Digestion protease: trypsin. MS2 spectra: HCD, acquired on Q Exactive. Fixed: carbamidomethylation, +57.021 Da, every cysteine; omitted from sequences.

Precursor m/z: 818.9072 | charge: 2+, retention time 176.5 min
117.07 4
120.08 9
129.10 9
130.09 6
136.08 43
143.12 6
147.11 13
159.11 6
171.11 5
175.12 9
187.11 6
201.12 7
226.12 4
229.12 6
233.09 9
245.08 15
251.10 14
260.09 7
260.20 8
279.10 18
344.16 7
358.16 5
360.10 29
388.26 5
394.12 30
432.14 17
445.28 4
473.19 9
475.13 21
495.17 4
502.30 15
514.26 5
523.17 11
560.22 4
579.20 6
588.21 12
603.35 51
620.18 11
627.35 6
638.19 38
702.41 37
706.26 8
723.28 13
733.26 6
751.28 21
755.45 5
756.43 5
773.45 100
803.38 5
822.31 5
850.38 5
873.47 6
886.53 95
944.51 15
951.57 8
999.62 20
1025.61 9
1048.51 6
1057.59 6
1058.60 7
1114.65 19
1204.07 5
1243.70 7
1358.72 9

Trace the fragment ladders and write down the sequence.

Precursor: m/z 818.9072; charge: 2+; neutral mass: 1635.800 Da.

The y-ion series, read from the C-terminus, with a start of 19.018 (water plus a proton):
y1 147.11: +128.09 = K
y2 260.20: +113.09 = L/I
y3 388.26: +128.06 = Q
y4 502.30: +114.04 = N
y5 603.35: +101.05 = T
y6 702.41: +99.06 = V
y7 773.45: +71.04 = A
y8 886.53: +113.08 = L/I
y9 999.62: +113.09 = L/I
y10 1114.65: +115.03 = D
y12 1358.72: +244.07 = a gap (could be D + E, or M(+15.99) + P, in either order)
Intact peptide (MH+) less the final y ion: 278.09 = a gap (could be D + Y, or M + M(+15.99), in either order)

Reading the b ions from the N-terminus, with a proton (1.007) as the start:
b2 279.10: +278.09 = a gap (could be D + Y, or F + M, or M + M(+15.99), in either order)
b3 394.12: +115.02 = D
b4 523.17: +129.05 = E
b5 638.19: +115.02 = D
b6 751.28: +113.09 = L/I

Together the steps give [278.09 Da]DEDLLAVTNQLK, with each open stretch written as its mass. Any L could be I.

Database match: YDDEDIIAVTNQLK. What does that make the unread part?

278.09: YD, 278.090 by calculation
Its calculated mass is 1635.799 Da, and the precursor gives 1635.800.

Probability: 0.99
What each peak is: 147.11: y1; 260.20: y2; 388.26: y3; 502.30: y4; 603.35: y5; 702.41: y6; 773.45: y7; 886.53: y8; 999.62: y9; 1114.65: y10; 1358.72: y12; 279.10: b2; 394.12: b3; 523.17: b4; 638.19: b5; 751.28: b6; 129.10: y1-H2O; 130.09: y1-NH3; 755.45: y7-H2O; 756.43: y7-NH3; 620.18: b5-H2O; 733.26: b6-H2O; 251.10: a2; 495.17: a4; 723.28: a6; 143.12: int AV-CO; 171.11: int AV; 201.12: int VT; 229.12: int DI; 245.08: int DE; 344.16: int TNQ; 358.16: int EDI; 360.10: int DDE; 473.19: int DEDI; 475.13: int DDED; 136.08: immonium Y